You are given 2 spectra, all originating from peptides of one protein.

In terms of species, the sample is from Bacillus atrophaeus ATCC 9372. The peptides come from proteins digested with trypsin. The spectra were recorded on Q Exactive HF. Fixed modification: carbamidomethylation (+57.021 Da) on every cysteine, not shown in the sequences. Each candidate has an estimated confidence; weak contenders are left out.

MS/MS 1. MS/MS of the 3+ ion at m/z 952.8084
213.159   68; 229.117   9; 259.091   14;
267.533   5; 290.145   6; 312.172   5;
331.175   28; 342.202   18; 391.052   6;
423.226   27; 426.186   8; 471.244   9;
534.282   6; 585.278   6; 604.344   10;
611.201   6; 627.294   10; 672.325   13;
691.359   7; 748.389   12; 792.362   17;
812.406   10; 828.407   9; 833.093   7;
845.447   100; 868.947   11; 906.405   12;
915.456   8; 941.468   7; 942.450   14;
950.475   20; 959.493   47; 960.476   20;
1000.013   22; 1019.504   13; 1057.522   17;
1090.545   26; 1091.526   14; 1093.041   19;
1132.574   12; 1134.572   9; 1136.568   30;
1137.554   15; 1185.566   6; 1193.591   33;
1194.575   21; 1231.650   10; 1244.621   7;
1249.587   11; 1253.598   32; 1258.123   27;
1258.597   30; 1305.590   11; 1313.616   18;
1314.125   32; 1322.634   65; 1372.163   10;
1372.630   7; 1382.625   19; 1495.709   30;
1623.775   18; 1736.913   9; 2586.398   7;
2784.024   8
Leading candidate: LVEENSADVYLKLEYMNPGSSVKDR
Estimated confidence: 99%
Peak assignments: 290.145 is y2+, 604.344 is y5+, 748.389 is y7+, 845.447 is y8+, 423.226 is y8++, 959.493 is y9+, 1090.545 is y10+, 1253.598 is y11+, 627.294 is y11++, 1382.625 is y12+, 1495.709 is y13+, 812.406 is y14++, 1736.913 is y15+, 868.947 is y15++, 950.475 is y16++, 1000.013 is y17++, 1057.522 is y18++, 1093.041 is y19++, 1136.568 is y20++, 1193.591 is y21++, 1258.123 is y22++, 1322.634 is y23++, 1372.163 is y24++, 213.159 is b2+, 342.202 is b3+, 471.244 is b4+, 585.278 is b5+, 672.325 is b6+, 828.407 is y8-NH3+, 941.468 is y9-H2O+, 942.450 is y9-NH3+, 1249.587 is y22-NH3++, 1313.616 is y23-H2O++, 1314.125 is y23-NH3++, 229.117 is int. VE, 259.091 is int. EE

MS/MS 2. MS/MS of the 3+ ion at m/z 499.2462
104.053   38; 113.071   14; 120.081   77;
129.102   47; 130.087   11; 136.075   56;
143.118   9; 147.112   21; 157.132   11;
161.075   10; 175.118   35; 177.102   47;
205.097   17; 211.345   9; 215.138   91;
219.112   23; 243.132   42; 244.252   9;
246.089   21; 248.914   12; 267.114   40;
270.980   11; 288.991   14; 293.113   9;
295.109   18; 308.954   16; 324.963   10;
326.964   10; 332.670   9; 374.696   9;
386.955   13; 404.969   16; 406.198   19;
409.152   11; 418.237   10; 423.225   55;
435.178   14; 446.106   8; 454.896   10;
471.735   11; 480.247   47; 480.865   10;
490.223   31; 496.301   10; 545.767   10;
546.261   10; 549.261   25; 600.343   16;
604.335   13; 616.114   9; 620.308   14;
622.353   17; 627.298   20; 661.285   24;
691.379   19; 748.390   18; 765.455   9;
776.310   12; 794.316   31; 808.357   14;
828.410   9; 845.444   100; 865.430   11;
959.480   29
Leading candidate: LEYMNPGSSVKDR
Estimated confidence: 99%
Peak assignments: 175.118 is y1+, 418.237 is y3+, 604.335 is y5+, 691.379 is y6+, 748.390 is y7+, 374.696 is y7++, 845.444 is y8+, 423.225 is y8++, 959.480 is y9+, 480.247 is y9++, 545.767 is y10++, 627.298 is y11++, 243.132 is b2+, 406.198 is b3+, 828.410 is y8-NH3+, 471.735 is y9-NH3++, 215.138 is a2+, 246.089 is int. MN, 267.114 is int. YM-CO, 293.113 is int. EY, 295.109 is int. YM, 409.152 is int. YMN, 104.053 is immonium M, 136.075 is immonium Y

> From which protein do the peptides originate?
Cysteine synthase (BATR1942_18975, A0ABN3ZKM5).

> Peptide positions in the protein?
LVEENSADVYLKLEYMNPGSSVKDR (23-47), LEYMNPGSSVKDR (35-47).

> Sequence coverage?
25 out of 308 residues (8%).